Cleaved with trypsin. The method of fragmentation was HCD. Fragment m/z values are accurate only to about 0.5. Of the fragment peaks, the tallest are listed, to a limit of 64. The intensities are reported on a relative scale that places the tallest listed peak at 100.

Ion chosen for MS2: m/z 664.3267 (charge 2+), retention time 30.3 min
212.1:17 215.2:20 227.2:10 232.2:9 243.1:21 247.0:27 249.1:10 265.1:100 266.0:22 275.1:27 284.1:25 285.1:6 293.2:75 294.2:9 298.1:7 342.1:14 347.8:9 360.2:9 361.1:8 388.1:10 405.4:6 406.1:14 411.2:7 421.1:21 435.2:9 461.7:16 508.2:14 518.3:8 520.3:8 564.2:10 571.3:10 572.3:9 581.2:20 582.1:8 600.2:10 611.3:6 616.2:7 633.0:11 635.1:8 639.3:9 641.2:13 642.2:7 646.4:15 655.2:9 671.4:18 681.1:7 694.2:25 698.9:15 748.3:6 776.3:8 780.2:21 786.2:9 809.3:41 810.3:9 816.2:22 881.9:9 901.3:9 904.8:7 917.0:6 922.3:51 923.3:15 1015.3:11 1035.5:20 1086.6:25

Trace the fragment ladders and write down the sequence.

Precursor m/z 664.3267, charge 2+, neutral mass 1326.639 Da.

In the y series, reading runs from the C-terminus and begins at water plus a proton (19.018):
y2 284.1: +265.1 = a gap consistent with H + K/Q
y3 421.1: +137.0 = H
y4 581.2: +160.1 = C(+57.02)
y5 694.2: +113.0 = L/I
y6 809.3: +115.1 = D
y7 922.3: +113.0 = L/I
y8 1035.5: +113.2 = L/I
Interval from the last y ion to the full peptide (MH+): 292.1 = a gap consistent with E + Y

Series: b; read from: N-terminus; start: a proton (1.007):
b2 293.2: +292.2 = a gap consistent with E + Y
b3 406.1: +112.9 = L/I

Partial sequence: [292.2 Da]LLDLC[+57.0215]H[265.1 Da]. Any L could be I.

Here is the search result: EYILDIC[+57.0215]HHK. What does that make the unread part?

292.2: EY, 292.106 by calculation
265.1: HK, 265.154 by calculation
Its calculated mass is 1326.639 Da, and the precursor gives 1326.639.

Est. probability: 99%
Peaks accounted for:
284.1  y(2)
421.1  y(3)
581.2  y(4)
694.2  y(5)
347.8  y(5)²⁺
809.3  y(6)
405.4  y(6)²⁺
922.3  y(7)
461.7  y(7)²⁺
1035.5  y(8)
518.3  y(8)²⁺
293.2  b(2)
406.1  b(3)
275.1  b(2)-H2O
388.1  b(3)-H2O
616.2  b(5)-H2O
265.1  a(2)
655.2  precursor-H2O²⁺
582.1  y(4) 13C
810.3  y(6) 13C
923.3  y(7) 13C